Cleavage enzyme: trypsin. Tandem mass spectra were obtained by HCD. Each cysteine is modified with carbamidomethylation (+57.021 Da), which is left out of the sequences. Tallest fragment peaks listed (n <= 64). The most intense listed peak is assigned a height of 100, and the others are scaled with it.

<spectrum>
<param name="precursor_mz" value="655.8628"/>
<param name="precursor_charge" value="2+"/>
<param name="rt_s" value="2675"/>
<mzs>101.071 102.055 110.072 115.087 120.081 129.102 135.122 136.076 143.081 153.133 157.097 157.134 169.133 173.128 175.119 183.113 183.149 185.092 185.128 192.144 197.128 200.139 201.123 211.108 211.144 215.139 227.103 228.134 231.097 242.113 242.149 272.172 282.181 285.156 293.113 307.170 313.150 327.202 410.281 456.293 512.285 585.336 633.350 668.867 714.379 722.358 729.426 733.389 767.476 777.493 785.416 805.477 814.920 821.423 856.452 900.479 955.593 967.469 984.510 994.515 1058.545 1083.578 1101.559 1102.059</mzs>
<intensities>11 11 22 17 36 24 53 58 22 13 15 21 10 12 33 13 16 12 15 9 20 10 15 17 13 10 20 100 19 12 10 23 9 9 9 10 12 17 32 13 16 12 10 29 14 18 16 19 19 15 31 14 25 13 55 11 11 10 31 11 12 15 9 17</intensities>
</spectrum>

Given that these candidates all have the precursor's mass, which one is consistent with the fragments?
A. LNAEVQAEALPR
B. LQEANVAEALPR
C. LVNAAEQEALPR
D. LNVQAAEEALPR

D, peptide LNVQAAEEALPR.

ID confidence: 90%
Matched peaks: immonium Q at 101.071, immonium E at 102.055, y1 at 175.119, a2 at 200.139, b2-NH3 at 211.108, b2 at 228.134, y2 at 272.172, int ALP at 282.181, b3 at 327.202, y4 at 456.293, y5 at 585.336, y6 at 714.379, y7 at 785.416, y8 at 856.452, y9 at 984.510, y10 at 1083.578